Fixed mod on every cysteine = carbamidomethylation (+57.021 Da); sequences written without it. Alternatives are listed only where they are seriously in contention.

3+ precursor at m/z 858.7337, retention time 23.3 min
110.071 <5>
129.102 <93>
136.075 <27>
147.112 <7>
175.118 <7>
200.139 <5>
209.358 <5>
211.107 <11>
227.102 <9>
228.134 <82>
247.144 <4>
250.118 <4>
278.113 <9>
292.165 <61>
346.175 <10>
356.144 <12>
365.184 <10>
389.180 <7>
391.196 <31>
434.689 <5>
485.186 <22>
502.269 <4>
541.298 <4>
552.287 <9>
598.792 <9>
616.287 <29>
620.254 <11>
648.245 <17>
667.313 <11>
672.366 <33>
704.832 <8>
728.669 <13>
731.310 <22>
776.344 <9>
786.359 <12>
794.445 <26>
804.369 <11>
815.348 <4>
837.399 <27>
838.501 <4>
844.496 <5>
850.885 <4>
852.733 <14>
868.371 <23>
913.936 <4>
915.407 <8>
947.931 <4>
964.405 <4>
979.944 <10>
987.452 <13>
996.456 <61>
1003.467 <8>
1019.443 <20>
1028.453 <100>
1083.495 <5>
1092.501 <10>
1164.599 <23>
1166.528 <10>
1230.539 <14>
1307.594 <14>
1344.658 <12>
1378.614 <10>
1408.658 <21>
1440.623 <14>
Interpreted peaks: y1 +K (147.112) | y3 +M(ox)A (365.184) | y5 +NH (616.287) | y6 +N(deam) (731.310) | y7 +H (868.371) | y7++ (434.689) | y8 +K (996.456) | y9 +S (1083.495) | y10++ +L (598.792) | y12 +PD (1408.658) | y12++ (704.832) | y13++ +Y (786.359) | y14++ +E (850.885) | y15++ +E (915.407) | y17++ +PE (1028.453) | y18++ +K (1092.501) | y18+++ (728.669) | b2 +LN (228.134) | b3 +Y (391.196) | b8 (1003.467) | b9 +Y (1166.528) | b11 +PD (1378.614) | b16++ (979.944) | y1-H2O (129.102) | y5-CH4SO (552.287) | y6-CH4SO (667.313) | y7-CH4SO (804.369) | y12-CH4SO (1344.658) | y17-H2O++ (1019.443) | b2-NH3 (211.107) | b4-NH3 (502.269) | b15-NH3++ (913.936) | a2 (200.139) | precursor-CH4SO+++ (837.399) | precursor-H2O+++ (852.733) | internal PE (227.102) | internal NY-CO (250.118) | internal NY (278.113) | internal YK (292.165) | internal PEE (356.144) | internal PEEE (485.186) | internal PDLSK (541.298) | internal PEEEY (648.245) | Imm-H (110.071) | Imm-Y (136.075)
Proposed sequence: LNYKPEEEYPDLSKHN(deam)NHM(ox)AK
Conf.: 95%
Close rivals: none in contention
Modified residues: deamidation on N16 and oxidation on M19 | Monoisotopic mass: 2573.1857 Da | Precursor mass error: -2.5 ppm | Bonds covered: 15 of 20 | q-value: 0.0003 | Source protein: Creatine kinase M-type (CKM, P06732) | Position in protein: 12-32 | Taxon: Homo sapiens | Neutral mass: 2573.179 Da

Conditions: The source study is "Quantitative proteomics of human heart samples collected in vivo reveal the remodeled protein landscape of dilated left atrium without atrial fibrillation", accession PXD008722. In terms of species, the sample is from Homo sapiens. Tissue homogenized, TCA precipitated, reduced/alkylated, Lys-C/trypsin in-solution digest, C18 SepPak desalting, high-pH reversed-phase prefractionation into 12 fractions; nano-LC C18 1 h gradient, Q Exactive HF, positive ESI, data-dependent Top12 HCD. Recorded for this sample: material: right atrium biopsy; clinical group: mitral valve regurgitation; fraction: 12. Proteins were digested with trypsin. The technique used to fragment the peptides was HCD.